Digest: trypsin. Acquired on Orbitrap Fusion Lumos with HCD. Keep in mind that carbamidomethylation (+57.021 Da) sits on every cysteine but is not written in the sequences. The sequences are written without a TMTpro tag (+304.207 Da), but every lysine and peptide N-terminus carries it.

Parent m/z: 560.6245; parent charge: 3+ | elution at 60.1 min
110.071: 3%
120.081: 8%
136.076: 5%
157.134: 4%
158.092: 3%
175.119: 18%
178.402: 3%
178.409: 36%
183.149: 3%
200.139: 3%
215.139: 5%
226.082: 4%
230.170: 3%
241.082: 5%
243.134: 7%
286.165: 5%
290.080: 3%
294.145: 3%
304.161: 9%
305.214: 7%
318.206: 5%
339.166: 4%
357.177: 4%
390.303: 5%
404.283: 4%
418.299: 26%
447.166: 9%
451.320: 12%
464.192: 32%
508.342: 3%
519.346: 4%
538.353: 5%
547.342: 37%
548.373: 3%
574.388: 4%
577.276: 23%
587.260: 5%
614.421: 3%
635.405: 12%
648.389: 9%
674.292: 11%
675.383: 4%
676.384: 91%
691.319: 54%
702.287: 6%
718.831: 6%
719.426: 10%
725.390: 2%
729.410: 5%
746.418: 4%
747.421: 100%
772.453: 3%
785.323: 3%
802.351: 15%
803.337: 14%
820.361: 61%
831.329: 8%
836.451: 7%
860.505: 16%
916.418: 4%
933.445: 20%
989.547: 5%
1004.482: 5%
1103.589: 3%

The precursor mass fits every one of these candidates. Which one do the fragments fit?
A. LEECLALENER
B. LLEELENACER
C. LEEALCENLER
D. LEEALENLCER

It's D: LEEALENLCER.

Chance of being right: 99%
Fragment matches: 158.092 is y1-17, 175.119 is y1, 215.139 is internal LE-28, 243.134 is internal LE, 290.080 is internal CE, 304.161 is y2, 305.214 is intact tag, 339.166 is internal LEN-18, 357.177 is internal LEN, 390.303 is a1, 418.299 is b1, 447.166 is y3-17, 464.192 is y3, 519.346 is a2, 547.342 is b2, 577.276 is y4, 648.389 is a3, 674.292 is y5-17, 676.384 is b3, 691.319 is y5, 719.426 is a4, 729.410 is b4-18, 747.421 is b4, 802.351 is y6-18, 803.337 is y6-17, 820.361 is y6, 860.505 is b5, 916.418 is y7-17, 933.445 is y7, 989.547 is b6, 1004.482 is y8, 1103.589 is b7